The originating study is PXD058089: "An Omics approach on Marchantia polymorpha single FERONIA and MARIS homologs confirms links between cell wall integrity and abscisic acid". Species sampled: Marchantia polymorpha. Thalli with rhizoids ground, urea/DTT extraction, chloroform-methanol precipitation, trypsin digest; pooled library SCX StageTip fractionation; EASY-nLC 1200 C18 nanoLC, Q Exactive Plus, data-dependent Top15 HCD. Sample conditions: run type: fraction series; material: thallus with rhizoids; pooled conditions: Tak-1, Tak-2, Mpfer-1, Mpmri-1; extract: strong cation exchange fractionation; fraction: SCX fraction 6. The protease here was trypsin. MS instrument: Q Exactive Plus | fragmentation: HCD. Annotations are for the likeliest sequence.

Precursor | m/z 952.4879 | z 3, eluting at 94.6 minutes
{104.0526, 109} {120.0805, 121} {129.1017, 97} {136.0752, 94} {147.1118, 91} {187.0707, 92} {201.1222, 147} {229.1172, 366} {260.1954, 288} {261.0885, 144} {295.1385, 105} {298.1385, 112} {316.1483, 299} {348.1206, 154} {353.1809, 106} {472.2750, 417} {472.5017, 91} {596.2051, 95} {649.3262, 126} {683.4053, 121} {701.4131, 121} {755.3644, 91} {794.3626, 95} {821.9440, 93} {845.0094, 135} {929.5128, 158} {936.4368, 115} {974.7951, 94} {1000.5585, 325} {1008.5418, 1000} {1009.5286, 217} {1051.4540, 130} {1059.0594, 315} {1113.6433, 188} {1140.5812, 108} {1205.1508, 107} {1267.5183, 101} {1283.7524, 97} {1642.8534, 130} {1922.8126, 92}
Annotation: Imm-M 104.0526, y1-H2O 129.1017, Imm-Y 136.0752, y1 147.1118, internal EG 187.0707, a2 201.1222, b2 229.1172, y2 260.1954, internal ME 261.0885, b3-H2O 298.1385, b3 316.1483, internal SME 348.1206, y4 472.2750, y6-H2O 683.4053, y6 701.4131, y15 2+ 821.9440, y8 929.5128, y9 1000.5585, y18 2+ 1008.5418, y19 2+ 1059.0594, y10 1113.6433, y20 2+ 1140.5812, y12 1283.7524
Leading candidate: LDSMEYTPYLTEEGLIADITKPDIK (90%)
Explained intensity: 72% | Cleavages seen: 14 of 24 | Observed mass: 2854.442 Da